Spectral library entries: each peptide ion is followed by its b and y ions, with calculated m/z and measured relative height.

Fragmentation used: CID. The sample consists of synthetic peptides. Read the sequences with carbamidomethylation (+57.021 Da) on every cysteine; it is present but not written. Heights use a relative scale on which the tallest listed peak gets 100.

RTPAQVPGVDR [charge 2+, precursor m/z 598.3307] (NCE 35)
175.119	15	y1
258.156	5	b2
272.148	2	y5^2+
290.146	2	y2
327.190	1	b6^2+
355.209	2	b3
375.716	1	b7^2+
385.711	1	y7^2+
389.214	2	y3
404.227	1	b8^2+
421.230	1	y8^2+
426.246	4	b4
446.236	3	y4
453.761	2	b9^2+
469.756	5	y9^2+
511.275	3	b10^2+
520.280	5	y10^2+
543.289	28	y5
554.305	14	b5
642.357	6	y6
653.373	36	b6
750.426	4	b7
770.416	3	y7
807.447	5	b8
841.453	4	y8
906.516	8	b9
938.505	30	y9
1021.543	100	b10
1039.553	31	y10

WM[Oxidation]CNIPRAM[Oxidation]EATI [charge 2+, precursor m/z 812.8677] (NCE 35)
233.150	1	y2
304.187	1	y3
334.122	7	b2
404.205	1	y7^2+
433.229	1	y4
487.720	1	b7^2+
494.153	3	b3
509.273	1	y9^2+
523.239	1	b8^2+
566.295	1	y10^2+
580.265	3	y5
596.757	3	b9^2+
608.196	6	b4
646.310	2	y11^2+
651.302	3	y6
661.278	12	b10^2+
696.797	37	b11^2+
719.828	2	y12^2+
721.280	46	b5
747.320	51	b12^2+
807.403	1	y7
818.332	1	b6
904.456	100	y8
974.434	3	b7
1017.540	7	y9
1045.471	4	b8
1131.583	6	y10
1192.506	5	b9
1291.613	21	y11
1321.549	3	b10
1392.586	2	b11

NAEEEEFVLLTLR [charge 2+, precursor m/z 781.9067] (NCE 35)
288.203	19	y2
315.130	9	b3
389.251	97	y3
431.281	1	y7^2+
444.173	9	b4
502.335	100	y4
560.324	1	y9^2+
573.215	12	b5
615.419	97	y5
689.367	10	y11^2+
702.258	19	b6
714.487	47	y6
724.885	5	y12^2+
849.326	20	b7
861.556	48	y7
948.395	49	b8
990.598	36	y8
1061.479	67	b9
1119.641	38	y9
1174.563	75	b10
1248.683	38	y10
1275.610	21	b11
1377.726	19	y11
1388.694	3	b12
1448.763	1	y12

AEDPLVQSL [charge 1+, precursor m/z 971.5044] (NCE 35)
316.114	1	b3
347.193	2	y3
413.167	1	b4
446.261	3	y4
526.251	8	b5
559.345	1	y5
625.319	100	b6
656.398	38	y6
753.378	95	b7
771.425	12	y7
840.410	50	b8
900.467	1	y8

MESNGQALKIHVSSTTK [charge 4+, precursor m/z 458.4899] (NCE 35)
147.113	1	y1
175.108	1	y3^2+
248.160	1	y2
261.090	10	b2
262.140	2	y5^2+
311.674	3	y6^2+
334.198	1	y9^3+
348.122	1	b3
371.892	2	y10^3+
380.203	1	y7^2+
395.571	3	y11^3+
403.873	3	b11^3+
436.745	7	y8^2+
436.896	7	b12^3+
438.258	3	y12^3+
462.165	1	b4
465.906	1	b13^3+
480.234	2	b9^2+
495.279	5	y14^3+
500.793	3	y9^2+
519.187	10	b5
523.272	8	y5
524.290	100	y15^3+
528.600	1	b15^3+
557.335	4	y10^2+
562.282	14	b16^3+
567.304	63	y16^3+
592.854	7	y11^2+
605.306	6	b11^2+
622.341	5	y6
647.245	1	b6
654.840	1	b12^2+
685.394	3	y13^2+
698.356	2	b13^2+
718.282	1	b7
741.872	1	b14^2+
742.415	1	y14^2+
759.400	1	y7
792.396	1	b15^2+
831.367	1	b8
872.484	1	y8
1072.546	1	b10

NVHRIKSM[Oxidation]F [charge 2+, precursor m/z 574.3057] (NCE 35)
166.086	1	y1
214.119	7	b2
313.122	6	y2
351.178	5	b3
374.732	8	b6^2+
400.154	48	y3
418.248	9	b7^2+
467.750	96	y7^2+
491.766	58	b8^2+
507.279	14	b4
517.284	19	y8^2+
528.249	26	y4
620.363	27	b5
641.333	12	y5
748.458	100	b6
797.434	18	y6
835.490	6	b7
934.493	41	y7
982.525	1	b8